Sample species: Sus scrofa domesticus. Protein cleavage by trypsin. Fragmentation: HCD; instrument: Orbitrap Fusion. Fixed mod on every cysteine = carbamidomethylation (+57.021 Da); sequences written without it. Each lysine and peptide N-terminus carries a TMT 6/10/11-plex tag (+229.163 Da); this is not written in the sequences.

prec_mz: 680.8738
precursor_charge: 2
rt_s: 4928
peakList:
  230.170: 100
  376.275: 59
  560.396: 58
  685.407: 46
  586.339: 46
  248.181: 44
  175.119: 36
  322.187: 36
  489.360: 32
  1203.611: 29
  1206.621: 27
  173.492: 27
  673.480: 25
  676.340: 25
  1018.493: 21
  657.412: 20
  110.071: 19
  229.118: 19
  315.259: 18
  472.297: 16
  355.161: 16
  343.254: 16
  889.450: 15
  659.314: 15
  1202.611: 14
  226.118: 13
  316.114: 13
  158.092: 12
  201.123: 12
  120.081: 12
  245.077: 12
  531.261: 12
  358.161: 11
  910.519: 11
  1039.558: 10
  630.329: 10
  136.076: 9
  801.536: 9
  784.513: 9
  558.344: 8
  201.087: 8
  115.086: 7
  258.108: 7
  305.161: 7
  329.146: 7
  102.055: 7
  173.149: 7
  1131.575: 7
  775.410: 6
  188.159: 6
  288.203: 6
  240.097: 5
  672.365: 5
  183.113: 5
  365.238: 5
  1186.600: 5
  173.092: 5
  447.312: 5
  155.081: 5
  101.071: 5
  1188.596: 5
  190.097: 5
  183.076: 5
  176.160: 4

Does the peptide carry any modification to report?
No, nothing to report.

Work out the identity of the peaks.
- y1 +R, 175.12
- y2 +F, 322.19
- y5 +PQE, 676.34
- y6 +V, 775.41
- y7 +N, 889.45
- y8 +E, 1018.49
- b1 +I, 343.25
- b2 +E, 472.30
- b3 +N, 586.34
- b4 +V, 685.41
- b6 +PQ, 910.52
- b7 +E, 1039.56
- y1-NH3, 158.09
- y2-NH3, 305.16
- y5-NH3, 659.31
- a1, 315.26
- a3, 558.34
- a4, 657.41
- parent-NH3 2+, 672.37
- int. PQE, 355.16
- imm. Q, 101.07
- imm. E, 102.06
- imm. F, 120.08
- whole tag, 230.17

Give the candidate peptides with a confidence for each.
IENVPQEFR (confidence 0.99)

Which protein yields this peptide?
IF rod domain-containing protein (A0A8D1IC22), residues 330 to 338; number of other genes with the same peptide: 8.

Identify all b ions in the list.
b1, b2, b3, b4, b6 and b7.

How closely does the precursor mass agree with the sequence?
Calculation gives m/z 680.8748, hence an error of -1.4 ppm.

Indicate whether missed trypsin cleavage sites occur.
No.